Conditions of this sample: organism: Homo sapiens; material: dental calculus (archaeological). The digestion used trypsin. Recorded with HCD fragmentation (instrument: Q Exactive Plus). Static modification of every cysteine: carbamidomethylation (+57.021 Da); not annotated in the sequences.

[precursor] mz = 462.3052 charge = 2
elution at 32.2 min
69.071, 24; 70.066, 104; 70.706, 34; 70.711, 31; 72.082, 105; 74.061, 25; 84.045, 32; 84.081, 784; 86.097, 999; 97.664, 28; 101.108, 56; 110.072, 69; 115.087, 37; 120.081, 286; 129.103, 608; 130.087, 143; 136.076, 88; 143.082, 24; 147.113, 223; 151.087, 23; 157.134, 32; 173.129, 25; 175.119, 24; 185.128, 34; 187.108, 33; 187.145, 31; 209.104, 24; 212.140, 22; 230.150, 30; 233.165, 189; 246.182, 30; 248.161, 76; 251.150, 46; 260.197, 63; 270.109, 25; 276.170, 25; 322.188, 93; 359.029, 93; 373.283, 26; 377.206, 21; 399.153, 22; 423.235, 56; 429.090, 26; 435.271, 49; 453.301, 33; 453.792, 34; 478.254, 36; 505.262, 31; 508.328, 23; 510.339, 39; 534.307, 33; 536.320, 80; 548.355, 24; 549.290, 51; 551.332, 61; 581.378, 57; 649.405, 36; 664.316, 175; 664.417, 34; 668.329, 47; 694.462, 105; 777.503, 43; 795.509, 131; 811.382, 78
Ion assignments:
147.113: y1
260.197: y2
373.283: y3
510.339: y4
581.378: y5
694.462: y6
795.509: y7
230.150: b2
551.332: b5
276.170: b5++
664.417: b6
777.503: b7
129.103: y1-H2O
130.087: y1-NH3
212.140: b2-H2O
534.307: b5-NH3
101.108: a1
453.301: parent-H2O++
453.792: parent-NH3++
322.188: internal-LAH
423.235: internal-TLAH
435.271: internal-LAHL
74.061: imm T
84.081: imm K-NH3
86.097: imm L/I
110.072: imm H
Putative IDs:
1. KTLAHLLK 0.99
PTMs: none; Chemical formula: C43H78N12O10; Calculated mass: 922.5964 Da; Precursor error: -0.6 ppm; Explained intensity: 64%; Bonds covered: 7 of 7; Measured neutral mass: 922.596 Da